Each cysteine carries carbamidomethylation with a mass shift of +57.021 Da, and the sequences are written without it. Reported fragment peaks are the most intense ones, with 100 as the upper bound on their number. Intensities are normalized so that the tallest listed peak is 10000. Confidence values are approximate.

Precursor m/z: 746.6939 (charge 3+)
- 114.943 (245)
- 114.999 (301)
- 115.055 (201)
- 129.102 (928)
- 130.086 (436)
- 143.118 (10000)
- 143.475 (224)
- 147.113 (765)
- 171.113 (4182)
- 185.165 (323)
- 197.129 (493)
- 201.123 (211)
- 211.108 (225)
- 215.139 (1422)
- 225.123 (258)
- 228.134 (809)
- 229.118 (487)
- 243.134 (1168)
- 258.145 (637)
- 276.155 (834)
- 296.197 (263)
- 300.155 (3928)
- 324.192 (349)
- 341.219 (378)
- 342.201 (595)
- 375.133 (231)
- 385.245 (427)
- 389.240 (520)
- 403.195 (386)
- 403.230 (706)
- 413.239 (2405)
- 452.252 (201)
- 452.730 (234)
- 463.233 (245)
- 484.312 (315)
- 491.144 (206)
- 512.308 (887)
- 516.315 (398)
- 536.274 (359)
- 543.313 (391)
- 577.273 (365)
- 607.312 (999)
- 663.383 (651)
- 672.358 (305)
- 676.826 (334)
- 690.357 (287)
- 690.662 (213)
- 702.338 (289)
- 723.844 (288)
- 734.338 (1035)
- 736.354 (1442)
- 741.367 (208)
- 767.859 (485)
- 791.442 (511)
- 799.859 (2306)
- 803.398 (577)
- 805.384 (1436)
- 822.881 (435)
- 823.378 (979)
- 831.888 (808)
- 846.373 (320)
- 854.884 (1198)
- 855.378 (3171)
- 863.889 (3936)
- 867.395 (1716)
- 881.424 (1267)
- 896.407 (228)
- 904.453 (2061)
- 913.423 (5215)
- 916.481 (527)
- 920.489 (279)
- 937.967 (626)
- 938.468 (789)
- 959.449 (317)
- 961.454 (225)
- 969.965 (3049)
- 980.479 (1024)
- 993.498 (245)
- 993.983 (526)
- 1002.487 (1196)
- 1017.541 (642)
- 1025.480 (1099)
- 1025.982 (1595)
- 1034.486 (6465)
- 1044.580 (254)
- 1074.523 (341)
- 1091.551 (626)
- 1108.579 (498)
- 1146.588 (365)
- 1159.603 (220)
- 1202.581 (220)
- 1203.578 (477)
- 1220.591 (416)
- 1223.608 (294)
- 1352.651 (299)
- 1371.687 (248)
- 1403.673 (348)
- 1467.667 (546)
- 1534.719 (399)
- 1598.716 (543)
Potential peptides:
- AVELVQMDEDKLMEAM[+15.9949]IEK: 99%
Elemental formula: C94H160N22O34S3 | Share of listed intensity explained: 83% | Neutral mass: 2237.060 Da | Residues whose order the peaks leave open: A1-V2
Ion assignments:
129.102,y1-H2O
130.086,y1-NH3
143.118,a2
147.113,y1
171.113,b2
201.123,int VE-CO
211.108,int VE-H2O
215.139,int EL-CO
225.123,int EL-H2O
228.134,int VQ
229.118,int VE
243.134,int EL
258.145,y2-H2O
276.155,y2
300.155,b3
324.192,int VEL-H2O
341.219,int LVQ
342.201,int VEL
375.133,int QMD
385.245,a4
389.240,y3
413.239,b4
484.312,a5
491.144,int MDED
512.308,b5
536.274,y4
543.313,y5-CH4SO
607.312,y5
672.358,y6-CH4SO
676.826,y11^2
702.338,y12-CH4SO^2
734.338,y12^2
736.354,y6
767.859,y13-CH4SO^2
799.859,y13^2
803.398,y7-CH4SO
831.888,y14-CH4SO^2
854.884,y14-H2O^2
855.378,y14-NH3^2
863.889,y14^2
867.395,y7
881.424,y15-CH4SO^2
913.423,y15^2
916.481,y8-CH4SO
937.967,y16-CH4SO^2
938.468,y16-CH4SO^2 iso1
961.454,y16-NH3^2
969.965,y16^2
980.479,y8
1002.487,y17-CH4SO^2
1025.480,y17-H2O^2
1025.982,y17-NH3^2
1034.486,y17^2
1044.580,y9-CH4SO
1091.551,y9-NH3
1108.579,y9
1159.603,y10-CH4SO
1223.608,y10
1352.651,y11
1371.687,b12
1403.673,y12-CH4SO
1467.667,y12
1534.719,y13-CH4SO
1598.716,y13

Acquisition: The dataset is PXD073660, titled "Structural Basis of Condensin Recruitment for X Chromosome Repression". Origin (species): Caenorhabditis elegans. Sample conditions: treatment: BS3 cross-linking; dose: 0.5 mM BS3; extract: in-gel trypsin digest of cross-linked bands. The peptides result from digestion with trypsin. Instrument: Orbitrap Ascend.